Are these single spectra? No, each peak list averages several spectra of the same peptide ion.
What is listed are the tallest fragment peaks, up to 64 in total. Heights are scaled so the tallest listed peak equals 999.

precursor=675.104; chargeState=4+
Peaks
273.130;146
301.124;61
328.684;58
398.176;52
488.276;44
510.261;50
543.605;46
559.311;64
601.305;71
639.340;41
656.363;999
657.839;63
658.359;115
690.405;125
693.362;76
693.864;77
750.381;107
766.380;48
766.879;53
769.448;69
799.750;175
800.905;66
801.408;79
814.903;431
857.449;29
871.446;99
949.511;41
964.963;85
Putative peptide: NWPPFFPIIHHDIANEIPANVQK
Chance of being right: 90%
Calculated monoisotopic mass: 2696.3863 Da | Matched intensity: 55% | Backbone bonds with an ion: 6 of 22
What each peak is:
- 273.13: a2
- 301.12: b2
- 328.68: y6²⁺
- 398.18: b3
- 488.28: y4
- 510.26: internal PANVQ
- 559.31: y5
- 639.34: y6-NH3
- 656.36: y6
- 769.45: y7
- 799.75: y21³⁺
- 964.96: b16²⁺

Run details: Taxonomy: Zea mays. MS2 fragmentation method: CID.